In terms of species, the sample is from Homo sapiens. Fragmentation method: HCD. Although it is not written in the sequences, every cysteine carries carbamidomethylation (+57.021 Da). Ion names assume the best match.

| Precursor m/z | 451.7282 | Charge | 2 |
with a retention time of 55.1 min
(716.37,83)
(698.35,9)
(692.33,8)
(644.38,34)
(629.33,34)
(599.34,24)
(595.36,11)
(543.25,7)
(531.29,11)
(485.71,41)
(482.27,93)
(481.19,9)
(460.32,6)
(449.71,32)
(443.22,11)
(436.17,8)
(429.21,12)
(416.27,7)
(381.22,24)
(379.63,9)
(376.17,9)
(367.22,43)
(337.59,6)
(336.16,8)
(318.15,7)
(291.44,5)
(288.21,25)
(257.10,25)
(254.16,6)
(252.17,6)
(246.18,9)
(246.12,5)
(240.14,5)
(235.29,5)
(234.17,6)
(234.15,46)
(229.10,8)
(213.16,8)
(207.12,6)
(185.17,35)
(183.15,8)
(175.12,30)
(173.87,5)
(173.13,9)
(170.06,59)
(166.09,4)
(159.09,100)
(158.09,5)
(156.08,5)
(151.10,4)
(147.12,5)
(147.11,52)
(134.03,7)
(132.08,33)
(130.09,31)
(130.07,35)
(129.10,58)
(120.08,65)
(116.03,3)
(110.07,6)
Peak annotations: [(147.11, "y1 +K"), (234.15, "y2 +S"), (381.22, "y3 +F"), (629.33, "y5 +FT"), (716.37, "y6 +S"), (129.10, "y1-H2O"), (130.09, "y1-NH3"), (698.35, "y6-H2O"), (246.12, "a2"), (443.22, "precursor-NH3++"), (318.15, "int SFT-H2O"), (336.16, "int SFT"), (120.08, "imm(F)"), (159.09, "imm(W)")]
Peptide: WSFTFSK (near certain)
Calculated monoisotopic mass: 901.4334 Da; Bond coverage: 5 of 6; Measured neutral mass: 901.442 Da